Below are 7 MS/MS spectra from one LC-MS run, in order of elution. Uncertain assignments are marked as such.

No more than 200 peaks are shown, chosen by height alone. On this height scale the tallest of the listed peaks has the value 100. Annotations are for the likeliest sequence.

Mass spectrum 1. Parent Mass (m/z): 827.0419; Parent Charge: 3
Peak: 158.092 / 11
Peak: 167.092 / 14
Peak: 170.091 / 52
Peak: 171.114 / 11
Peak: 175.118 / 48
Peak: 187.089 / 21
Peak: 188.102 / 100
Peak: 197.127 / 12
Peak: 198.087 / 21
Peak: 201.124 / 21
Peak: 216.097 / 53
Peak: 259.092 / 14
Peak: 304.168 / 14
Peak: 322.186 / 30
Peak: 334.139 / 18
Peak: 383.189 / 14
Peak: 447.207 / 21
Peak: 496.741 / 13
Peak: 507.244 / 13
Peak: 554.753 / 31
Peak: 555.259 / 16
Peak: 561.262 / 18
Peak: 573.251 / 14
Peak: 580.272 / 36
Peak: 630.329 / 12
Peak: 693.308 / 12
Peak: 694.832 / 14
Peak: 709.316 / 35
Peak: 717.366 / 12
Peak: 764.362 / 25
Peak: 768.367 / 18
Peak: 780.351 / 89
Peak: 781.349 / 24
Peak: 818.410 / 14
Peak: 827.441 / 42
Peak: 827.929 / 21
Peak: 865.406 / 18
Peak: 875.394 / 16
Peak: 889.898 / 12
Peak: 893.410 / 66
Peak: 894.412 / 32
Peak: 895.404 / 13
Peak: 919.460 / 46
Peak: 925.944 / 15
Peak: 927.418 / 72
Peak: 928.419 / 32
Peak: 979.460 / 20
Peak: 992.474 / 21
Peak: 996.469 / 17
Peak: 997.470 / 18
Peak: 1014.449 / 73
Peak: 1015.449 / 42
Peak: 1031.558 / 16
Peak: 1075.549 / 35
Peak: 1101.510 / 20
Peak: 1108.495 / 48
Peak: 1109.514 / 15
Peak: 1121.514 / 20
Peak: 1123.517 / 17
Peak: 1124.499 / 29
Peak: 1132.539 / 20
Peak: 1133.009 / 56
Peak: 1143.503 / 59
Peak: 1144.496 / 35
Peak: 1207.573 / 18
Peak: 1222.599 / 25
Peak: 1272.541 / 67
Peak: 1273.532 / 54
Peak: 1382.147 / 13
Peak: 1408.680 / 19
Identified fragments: y1-NH3+ (158.092); y1+ (175.118); a2+ (188.102); b2-H2O+ (198.087); internal-LS (201.124); b2+ (216.097); internal-EE (259.092); y2+ (322.186); b10++ (554.753); b10++ isotope (555.259); y4+ (580.272); y5+ (709.316); b7+ (764.362); y6+ (780.351); y6+ isotope (781.349); y7+ (927.418); y7+ isotope (928.419); b9+ (979.460); y8+ (1014.449); y8+ isotope (1015.449); b10+ (1108.495); y9+ (1143.503); b11+ (1207.573); y10+ (1272.541)
Best hit: (cam)-SAPLSHNSQEVEESFAEEEFR, probability 60%

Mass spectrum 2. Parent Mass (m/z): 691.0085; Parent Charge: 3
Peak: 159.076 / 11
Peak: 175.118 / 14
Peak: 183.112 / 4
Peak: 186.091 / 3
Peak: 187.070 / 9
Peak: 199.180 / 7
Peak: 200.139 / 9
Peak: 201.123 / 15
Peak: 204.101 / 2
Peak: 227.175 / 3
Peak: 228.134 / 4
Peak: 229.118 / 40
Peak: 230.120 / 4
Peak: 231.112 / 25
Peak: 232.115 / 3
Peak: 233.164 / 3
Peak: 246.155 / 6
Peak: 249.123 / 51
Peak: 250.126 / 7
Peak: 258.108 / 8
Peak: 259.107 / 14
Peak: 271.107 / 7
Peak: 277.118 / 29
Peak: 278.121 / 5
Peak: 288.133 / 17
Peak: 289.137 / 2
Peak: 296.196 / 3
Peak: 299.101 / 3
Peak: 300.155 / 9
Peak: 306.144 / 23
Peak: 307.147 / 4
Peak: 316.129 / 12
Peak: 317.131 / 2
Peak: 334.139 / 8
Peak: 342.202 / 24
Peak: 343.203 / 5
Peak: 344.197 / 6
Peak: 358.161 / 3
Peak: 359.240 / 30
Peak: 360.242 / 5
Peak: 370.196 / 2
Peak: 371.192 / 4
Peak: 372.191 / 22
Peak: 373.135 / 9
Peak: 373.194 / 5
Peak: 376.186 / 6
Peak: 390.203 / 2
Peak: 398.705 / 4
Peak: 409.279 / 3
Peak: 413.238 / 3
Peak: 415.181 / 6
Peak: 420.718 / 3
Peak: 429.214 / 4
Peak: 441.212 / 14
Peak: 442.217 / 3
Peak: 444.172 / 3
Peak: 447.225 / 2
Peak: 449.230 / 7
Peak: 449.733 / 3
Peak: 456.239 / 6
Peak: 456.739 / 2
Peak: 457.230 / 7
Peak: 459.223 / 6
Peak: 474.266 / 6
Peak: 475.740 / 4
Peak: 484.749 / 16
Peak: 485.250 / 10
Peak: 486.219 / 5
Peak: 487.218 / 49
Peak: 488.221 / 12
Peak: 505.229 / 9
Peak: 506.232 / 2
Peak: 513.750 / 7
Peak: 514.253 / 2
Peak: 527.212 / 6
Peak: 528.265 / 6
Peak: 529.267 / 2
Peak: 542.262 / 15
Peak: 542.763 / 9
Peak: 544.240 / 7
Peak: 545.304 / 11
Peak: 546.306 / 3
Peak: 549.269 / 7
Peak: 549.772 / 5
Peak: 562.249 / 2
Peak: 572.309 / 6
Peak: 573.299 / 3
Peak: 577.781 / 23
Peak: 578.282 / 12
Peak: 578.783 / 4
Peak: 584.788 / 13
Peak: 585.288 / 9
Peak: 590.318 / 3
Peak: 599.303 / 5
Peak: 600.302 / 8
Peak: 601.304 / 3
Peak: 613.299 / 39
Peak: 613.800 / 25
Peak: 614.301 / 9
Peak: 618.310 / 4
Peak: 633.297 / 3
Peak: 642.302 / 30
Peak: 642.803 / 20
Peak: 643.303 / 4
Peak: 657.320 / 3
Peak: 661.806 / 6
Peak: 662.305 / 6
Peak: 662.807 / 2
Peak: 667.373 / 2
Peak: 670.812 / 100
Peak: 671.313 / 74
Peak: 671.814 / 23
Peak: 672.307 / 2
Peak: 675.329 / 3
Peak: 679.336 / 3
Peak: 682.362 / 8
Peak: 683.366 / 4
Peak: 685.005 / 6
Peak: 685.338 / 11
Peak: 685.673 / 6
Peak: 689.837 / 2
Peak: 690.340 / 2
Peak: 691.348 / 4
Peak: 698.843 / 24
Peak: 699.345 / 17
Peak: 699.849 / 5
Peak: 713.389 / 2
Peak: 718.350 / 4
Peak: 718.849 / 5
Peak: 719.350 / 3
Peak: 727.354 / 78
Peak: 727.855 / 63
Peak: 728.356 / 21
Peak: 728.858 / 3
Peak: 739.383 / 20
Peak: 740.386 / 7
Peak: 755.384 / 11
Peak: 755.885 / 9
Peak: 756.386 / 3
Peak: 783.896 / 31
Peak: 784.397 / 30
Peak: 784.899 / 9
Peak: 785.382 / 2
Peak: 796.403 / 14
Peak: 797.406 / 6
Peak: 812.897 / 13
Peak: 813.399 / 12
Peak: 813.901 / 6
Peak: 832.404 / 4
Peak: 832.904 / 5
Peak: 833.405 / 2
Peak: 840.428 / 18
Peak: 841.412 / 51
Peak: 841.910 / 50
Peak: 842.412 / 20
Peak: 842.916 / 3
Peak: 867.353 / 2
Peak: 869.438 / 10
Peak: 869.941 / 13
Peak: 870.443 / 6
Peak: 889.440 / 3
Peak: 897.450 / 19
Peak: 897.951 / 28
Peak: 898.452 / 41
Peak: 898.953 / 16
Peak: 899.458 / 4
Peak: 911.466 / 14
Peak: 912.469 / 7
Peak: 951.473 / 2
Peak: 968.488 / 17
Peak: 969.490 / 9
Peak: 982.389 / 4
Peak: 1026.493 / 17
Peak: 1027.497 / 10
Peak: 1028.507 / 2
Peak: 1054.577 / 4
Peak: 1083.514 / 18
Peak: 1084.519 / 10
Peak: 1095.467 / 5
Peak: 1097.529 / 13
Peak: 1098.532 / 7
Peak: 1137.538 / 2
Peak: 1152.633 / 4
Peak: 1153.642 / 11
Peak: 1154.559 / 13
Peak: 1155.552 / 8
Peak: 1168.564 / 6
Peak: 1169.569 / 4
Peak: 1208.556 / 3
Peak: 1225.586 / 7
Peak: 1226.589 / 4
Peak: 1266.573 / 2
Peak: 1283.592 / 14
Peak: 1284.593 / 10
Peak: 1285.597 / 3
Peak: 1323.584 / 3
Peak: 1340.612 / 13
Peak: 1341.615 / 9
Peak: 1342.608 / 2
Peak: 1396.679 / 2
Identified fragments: nothing assigned
Best hit: unassigned

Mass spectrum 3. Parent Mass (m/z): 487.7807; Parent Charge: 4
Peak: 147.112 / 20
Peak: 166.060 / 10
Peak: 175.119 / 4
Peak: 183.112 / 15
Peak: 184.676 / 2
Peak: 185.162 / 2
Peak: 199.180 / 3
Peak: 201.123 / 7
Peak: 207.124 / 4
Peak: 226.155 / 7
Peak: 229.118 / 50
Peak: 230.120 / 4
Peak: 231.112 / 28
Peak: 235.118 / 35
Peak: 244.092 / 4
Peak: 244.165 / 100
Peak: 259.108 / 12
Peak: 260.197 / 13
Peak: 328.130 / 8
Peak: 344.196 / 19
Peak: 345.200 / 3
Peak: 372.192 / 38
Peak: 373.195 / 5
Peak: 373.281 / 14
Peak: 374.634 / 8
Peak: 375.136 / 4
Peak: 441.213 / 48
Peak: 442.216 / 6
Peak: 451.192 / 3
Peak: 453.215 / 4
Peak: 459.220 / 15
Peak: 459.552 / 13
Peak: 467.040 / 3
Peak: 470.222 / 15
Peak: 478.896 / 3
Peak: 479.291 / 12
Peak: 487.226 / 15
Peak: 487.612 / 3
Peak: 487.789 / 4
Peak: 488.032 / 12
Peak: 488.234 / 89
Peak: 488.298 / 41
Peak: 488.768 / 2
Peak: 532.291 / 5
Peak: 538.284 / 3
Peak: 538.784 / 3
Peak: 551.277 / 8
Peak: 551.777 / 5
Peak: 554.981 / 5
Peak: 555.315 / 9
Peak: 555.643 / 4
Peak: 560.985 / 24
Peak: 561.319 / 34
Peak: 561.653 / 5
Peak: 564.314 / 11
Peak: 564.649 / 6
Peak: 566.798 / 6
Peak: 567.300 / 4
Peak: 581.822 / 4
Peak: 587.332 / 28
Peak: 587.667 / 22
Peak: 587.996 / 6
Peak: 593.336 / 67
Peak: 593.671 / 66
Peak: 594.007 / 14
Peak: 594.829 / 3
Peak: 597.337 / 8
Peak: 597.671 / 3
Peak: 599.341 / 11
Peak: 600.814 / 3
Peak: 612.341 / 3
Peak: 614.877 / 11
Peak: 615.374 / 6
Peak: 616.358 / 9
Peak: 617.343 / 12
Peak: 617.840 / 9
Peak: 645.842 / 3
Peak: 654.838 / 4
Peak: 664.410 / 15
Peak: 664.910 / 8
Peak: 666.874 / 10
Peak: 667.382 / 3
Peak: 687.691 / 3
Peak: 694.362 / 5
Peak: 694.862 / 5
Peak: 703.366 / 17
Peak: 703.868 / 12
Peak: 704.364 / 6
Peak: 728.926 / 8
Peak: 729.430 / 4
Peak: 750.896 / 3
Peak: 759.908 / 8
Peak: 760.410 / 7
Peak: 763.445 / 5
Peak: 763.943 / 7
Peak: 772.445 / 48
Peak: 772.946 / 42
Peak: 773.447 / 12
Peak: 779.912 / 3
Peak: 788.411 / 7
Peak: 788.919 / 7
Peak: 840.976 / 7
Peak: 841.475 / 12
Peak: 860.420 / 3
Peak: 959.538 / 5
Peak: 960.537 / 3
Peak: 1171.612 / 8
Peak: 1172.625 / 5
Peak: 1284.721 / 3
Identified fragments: y1+ (147.112); y2+ (260.197); internal-PFV (344.196); internal-PFV isotope (345.200); y3+ (373.281); y5-NH3+ (599.341); y15+++ (612.341); y10++ (614.877); y10++ isotope (615.374); y5+ (616.358); b10++ (617.343); b10++ isotope (617.840); y11++ (664.410); y11++ isotope (664.910); b11++ (666.874); b11++ isotope (667.382); y12++ (728.926); y12++ isotope (729.430); y13-H2O++ (763.445); y13-NH3++ (763.943); y13++ (772.445); y13++ isotope (772.946); y13++ 2nd isotope (773.447); b13-NH3++ (779.912); b13++ (788.411); b13++ isotope (788.919); y8+ (959.538); y8+ isotope (960.537)
Best hit: LPH(cam)SEVLRPFVQDLLK, probability 45%; alternatively (cam)-LPHSEVLRPFVQDLLK, probability 20%
The site of the modification is ambiguous.

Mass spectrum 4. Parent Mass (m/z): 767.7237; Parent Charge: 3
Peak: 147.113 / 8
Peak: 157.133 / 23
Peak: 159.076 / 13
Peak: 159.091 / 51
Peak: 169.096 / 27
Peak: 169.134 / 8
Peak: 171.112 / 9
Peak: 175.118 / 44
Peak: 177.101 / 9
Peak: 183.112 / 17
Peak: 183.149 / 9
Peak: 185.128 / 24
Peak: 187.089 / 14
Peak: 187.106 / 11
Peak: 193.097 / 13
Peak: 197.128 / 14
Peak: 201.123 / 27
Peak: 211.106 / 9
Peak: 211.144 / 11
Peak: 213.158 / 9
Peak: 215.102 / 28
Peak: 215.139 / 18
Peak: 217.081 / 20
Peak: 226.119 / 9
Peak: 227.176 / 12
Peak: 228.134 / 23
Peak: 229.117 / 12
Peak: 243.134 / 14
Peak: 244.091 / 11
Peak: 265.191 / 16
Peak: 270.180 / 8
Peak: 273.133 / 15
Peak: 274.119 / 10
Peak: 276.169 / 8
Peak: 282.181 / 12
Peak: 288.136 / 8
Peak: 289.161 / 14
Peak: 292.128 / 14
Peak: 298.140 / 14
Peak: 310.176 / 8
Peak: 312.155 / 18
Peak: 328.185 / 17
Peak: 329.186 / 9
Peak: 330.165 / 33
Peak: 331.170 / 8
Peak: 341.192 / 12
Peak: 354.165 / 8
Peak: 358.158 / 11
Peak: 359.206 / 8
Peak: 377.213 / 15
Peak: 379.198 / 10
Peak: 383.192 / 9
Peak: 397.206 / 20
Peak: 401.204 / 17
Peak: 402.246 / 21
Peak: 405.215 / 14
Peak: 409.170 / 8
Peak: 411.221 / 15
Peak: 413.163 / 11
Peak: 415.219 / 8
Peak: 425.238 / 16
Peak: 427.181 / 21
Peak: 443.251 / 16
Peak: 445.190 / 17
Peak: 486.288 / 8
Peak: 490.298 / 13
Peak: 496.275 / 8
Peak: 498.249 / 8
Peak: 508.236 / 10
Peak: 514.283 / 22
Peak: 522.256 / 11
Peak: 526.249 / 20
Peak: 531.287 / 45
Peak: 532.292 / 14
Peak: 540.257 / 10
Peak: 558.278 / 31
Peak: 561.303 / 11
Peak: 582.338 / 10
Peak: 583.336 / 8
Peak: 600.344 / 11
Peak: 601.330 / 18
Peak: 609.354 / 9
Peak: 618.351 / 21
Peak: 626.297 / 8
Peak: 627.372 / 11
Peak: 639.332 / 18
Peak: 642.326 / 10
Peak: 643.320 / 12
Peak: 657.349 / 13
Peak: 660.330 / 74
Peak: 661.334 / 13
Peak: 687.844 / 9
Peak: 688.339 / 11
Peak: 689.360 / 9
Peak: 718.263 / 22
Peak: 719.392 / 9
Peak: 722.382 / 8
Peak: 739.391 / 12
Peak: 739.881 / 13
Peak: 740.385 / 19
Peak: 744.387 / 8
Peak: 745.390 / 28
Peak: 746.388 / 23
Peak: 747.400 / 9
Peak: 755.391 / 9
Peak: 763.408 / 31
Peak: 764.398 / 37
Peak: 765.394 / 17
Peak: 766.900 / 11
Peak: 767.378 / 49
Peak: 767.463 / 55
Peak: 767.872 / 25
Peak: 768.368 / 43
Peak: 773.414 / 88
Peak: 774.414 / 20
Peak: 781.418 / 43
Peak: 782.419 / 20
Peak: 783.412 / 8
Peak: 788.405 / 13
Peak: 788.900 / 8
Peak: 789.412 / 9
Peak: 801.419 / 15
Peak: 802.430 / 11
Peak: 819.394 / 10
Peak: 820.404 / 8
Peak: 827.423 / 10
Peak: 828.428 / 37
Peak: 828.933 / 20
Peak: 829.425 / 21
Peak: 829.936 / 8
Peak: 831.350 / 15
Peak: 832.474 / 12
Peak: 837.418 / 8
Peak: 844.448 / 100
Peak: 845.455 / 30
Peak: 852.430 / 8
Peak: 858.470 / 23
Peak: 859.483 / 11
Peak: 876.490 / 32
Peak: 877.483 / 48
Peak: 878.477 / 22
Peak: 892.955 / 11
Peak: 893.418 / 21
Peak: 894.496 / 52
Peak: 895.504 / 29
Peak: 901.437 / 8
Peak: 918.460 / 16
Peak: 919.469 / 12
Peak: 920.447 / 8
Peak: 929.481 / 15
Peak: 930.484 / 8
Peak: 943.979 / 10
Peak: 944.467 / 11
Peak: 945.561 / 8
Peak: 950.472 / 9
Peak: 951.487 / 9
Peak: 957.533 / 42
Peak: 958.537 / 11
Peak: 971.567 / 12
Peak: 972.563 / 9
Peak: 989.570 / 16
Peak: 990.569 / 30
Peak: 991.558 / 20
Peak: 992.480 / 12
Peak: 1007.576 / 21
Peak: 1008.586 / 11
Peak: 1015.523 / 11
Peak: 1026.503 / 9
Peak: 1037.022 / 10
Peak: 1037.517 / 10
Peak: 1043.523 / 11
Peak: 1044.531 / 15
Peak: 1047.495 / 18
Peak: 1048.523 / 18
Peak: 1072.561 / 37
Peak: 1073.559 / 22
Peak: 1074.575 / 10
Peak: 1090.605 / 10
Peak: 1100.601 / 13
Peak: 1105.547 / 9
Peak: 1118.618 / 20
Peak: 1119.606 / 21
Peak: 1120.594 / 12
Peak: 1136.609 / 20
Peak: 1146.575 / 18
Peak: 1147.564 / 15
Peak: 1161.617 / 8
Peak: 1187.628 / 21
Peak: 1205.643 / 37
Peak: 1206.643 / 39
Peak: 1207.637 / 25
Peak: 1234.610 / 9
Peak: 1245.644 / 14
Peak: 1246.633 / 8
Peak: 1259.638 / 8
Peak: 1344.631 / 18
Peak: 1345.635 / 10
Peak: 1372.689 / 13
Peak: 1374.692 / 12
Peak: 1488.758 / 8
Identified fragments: nothing assigned
Best hit: unknown

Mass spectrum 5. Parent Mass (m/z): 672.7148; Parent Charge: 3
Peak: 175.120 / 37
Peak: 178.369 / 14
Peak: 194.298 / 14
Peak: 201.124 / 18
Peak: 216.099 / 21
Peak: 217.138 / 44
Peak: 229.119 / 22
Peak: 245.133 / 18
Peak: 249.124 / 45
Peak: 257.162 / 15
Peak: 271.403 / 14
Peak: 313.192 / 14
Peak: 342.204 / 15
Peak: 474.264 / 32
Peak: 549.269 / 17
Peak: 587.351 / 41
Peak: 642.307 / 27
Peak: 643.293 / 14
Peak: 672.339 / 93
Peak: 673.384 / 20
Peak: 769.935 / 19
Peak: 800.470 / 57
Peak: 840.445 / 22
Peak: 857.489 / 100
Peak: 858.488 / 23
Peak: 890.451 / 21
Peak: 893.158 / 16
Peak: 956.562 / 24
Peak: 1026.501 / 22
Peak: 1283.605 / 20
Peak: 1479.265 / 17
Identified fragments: y1+ (175.120); a2+ (217.138); b2+ (245.133); y3+ (474.264); y4+ (587.351); y6+ (800.470); y7-NH3+ (840.445); y7+ (857.489); y7+ isotope (858.488); y8+ (956.562)
Best hit: MILAVLFANSVGNVLIE(cam)R, probability 40%

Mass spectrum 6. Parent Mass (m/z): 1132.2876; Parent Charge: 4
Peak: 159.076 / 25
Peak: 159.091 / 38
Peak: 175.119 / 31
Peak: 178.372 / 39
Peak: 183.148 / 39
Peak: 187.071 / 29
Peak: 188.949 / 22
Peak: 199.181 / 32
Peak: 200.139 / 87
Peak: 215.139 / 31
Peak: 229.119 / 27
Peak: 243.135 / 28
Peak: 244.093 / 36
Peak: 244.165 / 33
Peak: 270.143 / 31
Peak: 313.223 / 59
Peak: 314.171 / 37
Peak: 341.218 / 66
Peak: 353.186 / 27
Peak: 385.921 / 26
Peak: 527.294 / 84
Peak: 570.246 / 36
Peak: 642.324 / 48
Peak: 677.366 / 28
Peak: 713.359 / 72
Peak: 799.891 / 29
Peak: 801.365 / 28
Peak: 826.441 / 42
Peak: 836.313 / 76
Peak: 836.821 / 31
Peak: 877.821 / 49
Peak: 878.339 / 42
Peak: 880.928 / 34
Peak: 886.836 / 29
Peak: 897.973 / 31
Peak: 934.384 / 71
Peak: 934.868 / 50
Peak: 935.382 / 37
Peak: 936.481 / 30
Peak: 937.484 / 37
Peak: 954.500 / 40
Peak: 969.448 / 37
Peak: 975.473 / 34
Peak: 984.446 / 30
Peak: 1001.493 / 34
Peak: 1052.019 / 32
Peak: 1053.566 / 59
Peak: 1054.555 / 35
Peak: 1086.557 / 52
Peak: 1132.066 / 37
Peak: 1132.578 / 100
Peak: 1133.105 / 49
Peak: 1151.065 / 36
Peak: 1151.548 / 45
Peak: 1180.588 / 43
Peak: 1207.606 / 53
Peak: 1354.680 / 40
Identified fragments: immonium W (159.091); internal-LEA (314.171); internal-VQI (341.218); y5+ (527.294); y6+ (642.324); y7+ (713.359); y8+ (826.441); y9-H2O+ (936.481); y9-NH3+ (937.484); y9+ (954.500); y17++ (1001.493); y10+ (1053.566); y19++ (1086.557); y20++ (1151.065); y21++ (1207.606)
Best hit: FYGDQDGDNWTDQETLLLLEAVELYNENWVQIADHVGSK isolated at M+1, probability 90%

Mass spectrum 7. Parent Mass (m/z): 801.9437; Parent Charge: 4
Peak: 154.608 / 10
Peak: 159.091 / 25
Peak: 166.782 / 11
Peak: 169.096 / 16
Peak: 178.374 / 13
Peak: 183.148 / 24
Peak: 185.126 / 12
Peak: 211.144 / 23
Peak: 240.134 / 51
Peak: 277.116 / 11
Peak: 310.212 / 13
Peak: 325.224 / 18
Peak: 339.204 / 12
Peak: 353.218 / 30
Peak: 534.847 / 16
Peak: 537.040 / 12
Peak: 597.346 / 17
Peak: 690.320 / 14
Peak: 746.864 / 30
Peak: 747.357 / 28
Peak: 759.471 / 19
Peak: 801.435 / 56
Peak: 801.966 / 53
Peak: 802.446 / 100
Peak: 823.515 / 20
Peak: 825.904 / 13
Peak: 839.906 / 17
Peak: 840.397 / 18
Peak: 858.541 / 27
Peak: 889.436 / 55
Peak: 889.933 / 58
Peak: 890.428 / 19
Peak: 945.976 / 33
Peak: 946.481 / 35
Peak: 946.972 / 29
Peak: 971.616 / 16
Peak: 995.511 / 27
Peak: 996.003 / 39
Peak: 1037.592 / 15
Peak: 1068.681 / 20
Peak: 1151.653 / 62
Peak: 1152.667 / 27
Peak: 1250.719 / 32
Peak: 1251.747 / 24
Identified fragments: immonium W (159.091); internal-PIV (310.212); y9++ (534.847); b12++ (690.320); b13++ (746.864); y6+ (759.471); b14++ (839.906); y7+ (858.541); b15++ (889.436); b15++ isotope (889.933); b15++ 2nd isotope (890.428); b16++ (945.976); b16++ isotope (946.481); y8+ (971.616); b17++ (995.511); y9+ (1068.681)
Best hit: ELAH(cam)TDANVAYHLWVLVFPIVWVTLLK, probability 15%; alternatively ELAHTDANVAYH(cam)LWVLVFPIVWVTLLK, probability 15%
The site of the modification is ambiguous.

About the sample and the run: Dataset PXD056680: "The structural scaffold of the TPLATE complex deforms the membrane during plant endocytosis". Sample species: Arabidopsis thaliana. Purified TPLATE complex crosslinked with DSSO in solution, reduced, alkylated, Trypsin/LysC digested; nanoLC on 50 cm μPAC C18 column, Orbitrap Fusion Lumos data-dependent acquisition with stepped HCD. The proteins were cleaved with trypsin.